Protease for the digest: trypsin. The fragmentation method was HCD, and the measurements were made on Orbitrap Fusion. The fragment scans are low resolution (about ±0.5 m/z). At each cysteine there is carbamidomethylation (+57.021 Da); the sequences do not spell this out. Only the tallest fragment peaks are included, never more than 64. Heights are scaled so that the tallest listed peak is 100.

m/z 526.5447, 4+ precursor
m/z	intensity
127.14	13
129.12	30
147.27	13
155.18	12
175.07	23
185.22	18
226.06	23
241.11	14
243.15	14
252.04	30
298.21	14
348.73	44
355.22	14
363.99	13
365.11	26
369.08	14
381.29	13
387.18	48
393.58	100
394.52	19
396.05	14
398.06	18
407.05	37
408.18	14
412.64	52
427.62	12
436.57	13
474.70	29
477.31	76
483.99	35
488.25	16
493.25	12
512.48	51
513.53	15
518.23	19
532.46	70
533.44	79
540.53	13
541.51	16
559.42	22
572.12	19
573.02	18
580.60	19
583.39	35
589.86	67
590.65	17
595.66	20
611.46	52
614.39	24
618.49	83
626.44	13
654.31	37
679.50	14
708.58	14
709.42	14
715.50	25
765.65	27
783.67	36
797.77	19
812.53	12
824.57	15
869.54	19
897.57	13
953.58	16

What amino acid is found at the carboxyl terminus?
R (arginine).

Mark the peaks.
175.07: y1, 488.25: y4, 559.42: y5, 348.73: y6²⁺, 953.58: y9, 477.31: y9²⁺, 541.51: y10²⁺, 589.86: y11²⁺, 393.58: y11³⁺, 618.49: y12²⁺, 412.64: y12³⁺, 654.31: y13²⁺, 436.57: y13³⁺

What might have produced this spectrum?
1. LKALLEEAGPQGLSHAEIAR (secure, 98%)

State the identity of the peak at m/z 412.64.
The ion y12³⁺ gives the peak at m/z 412.64; it corresponds to the last 12 residues (GPQGLSHAEIAR), charge 3+.